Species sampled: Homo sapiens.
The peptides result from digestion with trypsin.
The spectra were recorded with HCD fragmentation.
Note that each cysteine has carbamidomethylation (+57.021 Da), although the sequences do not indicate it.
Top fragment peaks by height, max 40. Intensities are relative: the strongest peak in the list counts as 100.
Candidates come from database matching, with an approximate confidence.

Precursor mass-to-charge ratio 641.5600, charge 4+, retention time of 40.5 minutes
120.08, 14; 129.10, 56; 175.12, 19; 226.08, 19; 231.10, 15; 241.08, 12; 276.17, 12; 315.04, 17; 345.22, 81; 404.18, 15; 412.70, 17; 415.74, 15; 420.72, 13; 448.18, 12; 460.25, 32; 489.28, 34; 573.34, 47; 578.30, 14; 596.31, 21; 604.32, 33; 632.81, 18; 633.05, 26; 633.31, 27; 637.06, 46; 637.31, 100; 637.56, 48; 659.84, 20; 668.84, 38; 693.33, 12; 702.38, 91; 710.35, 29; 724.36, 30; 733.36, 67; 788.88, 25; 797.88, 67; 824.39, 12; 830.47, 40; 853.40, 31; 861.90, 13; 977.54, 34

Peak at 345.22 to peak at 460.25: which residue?
Spacing 115.03 -> aspartate (D), residue mass 115.03.

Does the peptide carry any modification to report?
No, none.

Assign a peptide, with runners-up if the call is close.
1. QNEKLNNQEEETEFKELDGLR (0.99)

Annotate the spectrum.
* 120.08 = imm. F
* 175.12 = y1
* 226.08 = b2-NH3
* 231.10 = internal-ET
* 276.17 = internal-FK
* 345.22 = y3
* 412.70 = b7-NH3^2
* 415.74 = y7^2
* 460.25 = y4
* 489.28 = y8^2
* 573.34 = y5
* 596.31 = b5-NH3
* 604.32 = y10^2
* 637.06 = p-H2O^4
* 637.31 = p-NH3^4
* 637.56 = p-NH3^4+i
* 659.84 = y11-H2O^2
* 668.84 = y11^2
* 702.38 = y6
* 710.35 = b6-NH3
* 724.36 = y12-H2O^2
* 733.36 = y12^2
* 788.88 = y13-H2O^2
* 797.88 = y13^2
* 824.39 = b7-NH3
* 830.47 = y7
* 853.40 = y14-NH3^2
* 977.54 = y8

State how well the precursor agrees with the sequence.
The error is -3.5 ppm relative to the theoretical m/z of 641.5622.

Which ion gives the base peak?
m/z 637.31 is due to p-NH3^4, that is, the whole peptide after loss of ammonia.

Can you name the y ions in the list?
y1, y3, y4, y5, y6, y7, y8, y10, y11, y12 and y13.

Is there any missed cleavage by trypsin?
2, C-terminal to K4 and K15.